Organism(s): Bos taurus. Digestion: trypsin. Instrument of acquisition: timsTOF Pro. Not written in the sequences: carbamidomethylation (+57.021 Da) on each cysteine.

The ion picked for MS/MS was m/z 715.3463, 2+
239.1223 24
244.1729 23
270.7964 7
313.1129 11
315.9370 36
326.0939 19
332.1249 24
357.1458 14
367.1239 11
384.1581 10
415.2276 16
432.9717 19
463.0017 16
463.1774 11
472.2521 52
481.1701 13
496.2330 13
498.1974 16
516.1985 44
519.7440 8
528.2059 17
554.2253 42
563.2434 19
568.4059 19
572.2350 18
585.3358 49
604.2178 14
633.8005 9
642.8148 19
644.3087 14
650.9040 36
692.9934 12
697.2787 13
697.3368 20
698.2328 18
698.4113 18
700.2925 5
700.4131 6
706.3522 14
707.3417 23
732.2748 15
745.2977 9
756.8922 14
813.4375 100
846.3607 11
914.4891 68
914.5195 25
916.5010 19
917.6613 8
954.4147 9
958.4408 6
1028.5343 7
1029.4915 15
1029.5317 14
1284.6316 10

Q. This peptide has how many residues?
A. It has 15 residues.

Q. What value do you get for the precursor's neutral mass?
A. From (m/z − 1.00728) × 2 we get 1428.678 Da.

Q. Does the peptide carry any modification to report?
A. No reportable modification.

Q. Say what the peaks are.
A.
- y4, 415.2276
- y5, 472.2521
- y6, 585.3358
- y7, 698.4113
- y8, 813.4375
- y9, 914.4891
- y10, 1028.5343
- b6, 516.1985
- b8, 732.2748
- b10, 958.4408
- y13-NH3, 1284.6316
- y13-NH3++, 642.8148
- b4-H2O, 313.1129
- b5-H2O, 384.1581
- b6-H2O, 498.1974
- precursor-H2O++, 706.3522

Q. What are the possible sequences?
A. GASDANTDLIGGNPK
Confidence: high, 99%
Alternative assignments: none

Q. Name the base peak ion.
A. It is y8 at m/z 813.4375: the last 8 residues (DLIGGNPK), charge 1+.

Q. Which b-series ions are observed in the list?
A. b6, b8 and b10.

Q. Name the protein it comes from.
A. Monocarboxylate transporter 1 (SLC16A1, Q3MHW6), residues 225 to 239.

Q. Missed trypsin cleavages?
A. No.